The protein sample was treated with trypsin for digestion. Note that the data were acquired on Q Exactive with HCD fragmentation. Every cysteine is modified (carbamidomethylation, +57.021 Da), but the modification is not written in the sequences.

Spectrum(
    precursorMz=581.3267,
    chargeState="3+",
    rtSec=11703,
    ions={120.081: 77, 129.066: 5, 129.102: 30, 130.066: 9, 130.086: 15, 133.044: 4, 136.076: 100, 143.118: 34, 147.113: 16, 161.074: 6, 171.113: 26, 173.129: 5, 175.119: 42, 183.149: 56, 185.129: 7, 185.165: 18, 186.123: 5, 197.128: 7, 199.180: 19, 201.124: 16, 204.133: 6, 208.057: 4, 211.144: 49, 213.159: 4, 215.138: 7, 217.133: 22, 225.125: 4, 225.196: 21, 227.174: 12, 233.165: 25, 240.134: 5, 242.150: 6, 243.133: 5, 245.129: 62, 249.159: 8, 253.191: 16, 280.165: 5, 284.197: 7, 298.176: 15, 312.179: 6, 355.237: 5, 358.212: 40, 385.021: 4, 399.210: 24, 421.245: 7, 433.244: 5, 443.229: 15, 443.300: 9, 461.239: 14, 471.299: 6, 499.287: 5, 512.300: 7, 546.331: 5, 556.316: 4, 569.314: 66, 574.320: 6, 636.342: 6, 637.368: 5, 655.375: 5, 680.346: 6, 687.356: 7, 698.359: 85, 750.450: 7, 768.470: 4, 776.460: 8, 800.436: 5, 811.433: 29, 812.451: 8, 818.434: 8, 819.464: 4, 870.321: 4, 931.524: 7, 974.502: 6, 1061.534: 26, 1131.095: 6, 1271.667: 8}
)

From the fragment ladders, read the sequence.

Since the precursor at m/z 581.3267 has charge 3+, its neutral mass is 1740.958 Da.

y ladder, read from the C-terminal end, beginning with water plus a proton (19.018):
y1 175.119: +156.101 = R
y2 312.179: +137.060 = H
y3 399.210: +87.031 = S
y4 512.300: +113.090 = L/I
y5 569.314: +57.014 = G
y6 698.359: +129.045 = perhaps E
y7 811.433: +113.074 = L/I
y8 974.502: +163.069 = Y
y9 1061.534: +87.032 = S
y11 1271.667: +210.133 = maybe L/I + P; order not shown
Last y -> MH+ (whole peptide): 470.30 = an unread stretch

b series from the N-terminal end, starting value H+ (1.007):
b2 211.144: +210.137 = maybe L/I + P; order not shown
b3 358.212: +147.068 = F
b4 471.299: +113.087 = L/I
b? 768.470: +297.171 = an unread stretch
b? 931.524: +163.054 = Y

Putting the steps together: <gap 210.137>FL<gap 210.133>SYL<gap 129.045>GLSHR. This is not a full sequence. I and L are not distinguished.

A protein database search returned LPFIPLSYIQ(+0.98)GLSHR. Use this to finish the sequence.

210.137 Da is LP, whose residues add up to 210.137.
210.133 Da is PL, whose residues add up to 210.137.
129.045 Da is Q(+0.98), whose residues add up to 129.043.
Its calculated mass is 1740.956 Da, and the precursor gives 1740.958.

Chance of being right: 99%
Fragment assignments: 175.119 y1; 312.179 y2; 399.210 y3; 512.300 y4; 569.314 y5; 698.359 y6; 811.433 y7; 974.502 y8; 1061.534 y9; 1271.667 y11; 636.342 y11^2; 211.144 b2; 358.212 b3; 471.299 b4; 768.470 b7; 931.524 b8; 680.346 y6-H2O; 750.450 b7-H2O; 183.149 a2; 443.300 a4; 143.118 int. GL-CO; 171.113 int. GL; 173.129 int. LS-CO; 201.124 int. LS; 215.138 int. IQ(+0.98)-CO; 217.133 int. PF-CO; 243.133 int. IQ(+0.98); 245.129 int. PF; 280.165 int. PLS-H2O; 298.176 int. PLS; 461.239 int. PLSY; 574.320 int. PLSYI; 120.081 imm(F); 136.076 imm(Y)